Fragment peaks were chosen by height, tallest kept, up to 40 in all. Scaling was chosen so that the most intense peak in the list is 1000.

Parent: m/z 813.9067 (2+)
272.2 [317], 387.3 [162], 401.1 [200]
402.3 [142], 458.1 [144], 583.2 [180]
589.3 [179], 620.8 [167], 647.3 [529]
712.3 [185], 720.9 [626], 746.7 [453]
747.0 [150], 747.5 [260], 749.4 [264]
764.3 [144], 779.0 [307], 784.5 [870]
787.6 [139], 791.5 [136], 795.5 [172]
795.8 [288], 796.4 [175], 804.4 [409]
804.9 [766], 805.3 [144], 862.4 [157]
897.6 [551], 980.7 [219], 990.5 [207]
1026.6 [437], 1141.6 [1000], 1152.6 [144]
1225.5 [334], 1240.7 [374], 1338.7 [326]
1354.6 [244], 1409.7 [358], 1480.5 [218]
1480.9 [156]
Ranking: {"SVAEVDELHNMLAAK": 0.99}
Mods: none
Calculated monoisotopic mass: 1625.8083 Da
Error: -5.8 ppm
Share of listed intensity explained: 62%
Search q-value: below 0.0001
Protein's organism: Prymnesium parvum
Residues whose order the peaks leave open: S1-V2, A3-E4, N10-M11
Peak annotations: 272.2 is y3-NH3, 387.3 is b4, 583.2 is b6-H2O, 620.8 is y11++, 647.3 is y6, 712.3 is b7-H2O, 720.9 is y13++, 784.5 is y7, 804.9 is parent-H2O++, 897.6 is y8, 980.7 is b9, 1026.6 is y9, 1141.6 is y10, 1225.5 is b11, 1240.7 is y11, 1338.7 is b12, 1409.7 is b13, 1480.5 is b14

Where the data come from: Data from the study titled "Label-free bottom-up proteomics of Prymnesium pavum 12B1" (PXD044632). Sample origin: Prymnesium parvum. Conditions of this sample: strain: 12B1; material: lyophilized cell pellet; extract: tryptic peptides (urea/SDS lysate). Proteins were subjected to digestion with trypsin. Spectra were acquired by CID fragmentation; the instrument was Orbitrap Fusion. The fragment scans are low resolution (about ±0.5 m/z).